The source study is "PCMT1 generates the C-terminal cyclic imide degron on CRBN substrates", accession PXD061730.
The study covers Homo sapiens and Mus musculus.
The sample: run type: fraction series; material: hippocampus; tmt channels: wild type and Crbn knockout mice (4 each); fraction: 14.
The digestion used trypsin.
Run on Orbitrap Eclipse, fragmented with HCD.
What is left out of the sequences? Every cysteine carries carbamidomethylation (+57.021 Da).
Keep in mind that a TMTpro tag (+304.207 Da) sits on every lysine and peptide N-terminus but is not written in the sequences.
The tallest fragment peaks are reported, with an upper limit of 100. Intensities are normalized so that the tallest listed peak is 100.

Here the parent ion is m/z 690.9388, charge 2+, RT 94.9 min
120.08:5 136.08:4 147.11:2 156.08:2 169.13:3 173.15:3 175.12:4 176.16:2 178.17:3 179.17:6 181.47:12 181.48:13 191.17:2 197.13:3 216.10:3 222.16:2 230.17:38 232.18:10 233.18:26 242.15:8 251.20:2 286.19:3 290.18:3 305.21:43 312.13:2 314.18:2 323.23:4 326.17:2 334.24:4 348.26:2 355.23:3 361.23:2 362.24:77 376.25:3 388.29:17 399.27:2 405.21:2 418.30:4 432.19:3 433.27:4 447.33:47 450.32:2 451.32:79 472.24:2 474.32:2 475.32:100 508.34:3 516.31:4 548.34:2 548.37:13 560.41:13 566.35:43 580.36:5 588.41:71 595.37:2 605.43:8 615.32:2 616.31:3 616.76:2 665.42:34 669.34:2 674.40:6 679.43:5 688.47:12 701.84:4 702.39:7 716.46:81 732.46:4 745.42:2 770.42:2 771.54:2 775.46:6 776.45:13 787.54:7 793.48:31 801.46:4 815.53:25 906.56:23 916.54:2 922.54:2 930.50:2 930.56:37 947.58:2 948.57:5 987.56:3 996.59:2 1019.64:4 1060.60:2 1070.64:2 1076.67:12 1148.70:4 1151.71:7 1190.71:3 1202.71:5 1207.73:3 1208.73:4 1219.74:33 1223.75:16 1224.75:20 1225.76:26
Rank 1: GIIQVDK - probable; GILQVDK - unlikely
Chemical formula: C50[13C]14H111N11[15N]4O17
Precursor mass error: -0.2 ppm
Cleavages seen: 6 of 6
Order not shown by the fragments: none
Peaks accounted for (best match): 451.32 -> y1+, 566.35 -> y2+, 665.42 -> y3+, 793.48 -> y4+, 906.56 -> y5+, 1019.64 -> y6+, 362.24 -> b1+, 475.32 -> b2+, 588.41 -> b3+, 716.46 -> b4+, 815.53 -> b5+, 930.56 -> b6+, 548.34 -> y2-H2O+, 775.46 -> y4-H2O+, 776.45 -> y4-NH3+, 334.24 -> a1+, 447.33 -> a2+, 560.41 -> a3+, 688.47 -> a4+, 787.54 -> a5+, 242.15 -> int IQ, 355.23 -> int IIQ, 305.21 -> cleaved tag